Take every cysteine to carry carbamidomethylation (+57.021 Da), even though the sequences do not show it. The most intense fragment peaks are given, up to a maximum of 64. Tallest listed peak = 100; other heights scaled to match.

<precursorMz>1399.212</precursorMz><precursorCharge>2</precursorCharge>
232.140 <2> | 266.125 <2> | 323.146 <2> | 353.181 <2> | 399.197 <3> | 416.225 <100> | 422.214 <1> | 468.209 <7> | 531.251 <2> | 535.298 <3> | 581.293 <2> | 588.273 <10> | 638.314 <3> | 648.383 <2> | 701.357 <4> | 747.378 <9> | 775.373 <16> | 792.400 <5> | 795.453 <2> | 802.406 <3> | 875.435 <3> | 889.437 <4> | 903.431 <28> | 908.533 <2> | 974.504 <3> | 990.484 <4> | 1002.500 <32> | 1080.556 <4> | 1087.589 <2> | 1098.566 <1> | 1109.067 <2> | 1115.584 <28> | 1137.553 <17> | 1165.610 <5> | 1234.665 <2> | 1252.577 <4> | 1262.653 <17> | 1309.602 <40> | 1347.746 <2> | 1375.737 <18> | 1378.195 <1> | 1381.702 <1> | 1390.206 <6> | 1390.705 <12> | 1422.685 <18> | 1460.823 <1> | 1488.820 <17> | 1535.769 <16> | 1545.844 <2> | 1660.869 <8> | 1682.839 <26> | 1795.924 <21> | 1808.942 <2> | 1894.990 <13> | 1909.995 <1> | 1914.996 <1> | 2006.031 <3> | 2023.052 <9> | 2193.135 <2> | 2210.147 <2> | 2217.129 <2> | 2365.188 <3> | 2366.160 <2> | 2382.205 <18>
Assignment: [Gln->pyro-Glu]-QLQDLGHQVIFLIGDFTSTIGDPSGR
Reliability: confident, 99%
Modifications: cyclisation to pyroglutamate on the N-terminus
Calculated monoisotopic mass: 2796.4083 Da
Bond coverage: 21 of 25
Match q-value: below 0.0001
Order taken from the database: Q1-Q3, P23-S24, G25-R26
Annotated peaks: 416.225: y4+; 1309.602: y13+; 1002.500: b9+; 903.431: b8+; 1115.584: b10+; 1682.839: y16+; 1795.924: y17+; 1422.685: y14+; 2382.205: b22+; 1375.737: b12+; 1137.553: y11+; 1262.653: b11+; 1488.820: b13+; 775.373: b7+; 1535.769: y15+; 1894.990: y18+; 1390.705: prec-NH3++; 588.273: y6+; 2023.052: y19+; 747.378: a7+; 1660.869: b15+; 468.209: b4+; 1390.206: prec-H2O++; 1165.610: y22++; 1252.577: y12+; 889.437: y9+; 990.484: y10+; 1080.556: y20++; 701.357: y7+; 974.504: a9+; 875.435: a8+; 2006.031: y19-NH3+; 802.406: y8+; 2365.188: b22-NH3+; 638.314: b6+; 399.197: y4-NH3+; 2217.129: y21+; 1109.067: y21++; 531.251: y5+; 232.140: y2+; 2210.147: b20+; 266.125: int. HQ; 581.293: b5+; 353.181: b3+; 323.146: int. GHQ; 1545.844: b14+; 1087.589: a10+; 2193.135: b20-NH3+; 1234.665: a11+; 1347.746: a12+; 1098.566: b10-NH3+; 422.214: int. GHQV; 1460.823: a13+

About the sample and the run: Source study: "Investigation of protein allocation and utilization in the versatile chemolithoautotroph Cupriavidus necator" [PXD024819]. Taxonomy: Cupriavidus necator H16. Experimental condition: strain: H16 (DSM 428); genome: GCA_000009285.2; material: whole cells; setting: chemostat steady state; medium: minimal medium, ammonium limitation (fructose carbon source); dilution rate: 0.25 per hour. Digestion protease: trypsin. Instrument = Q Exactive HF; fragmentation = HCD.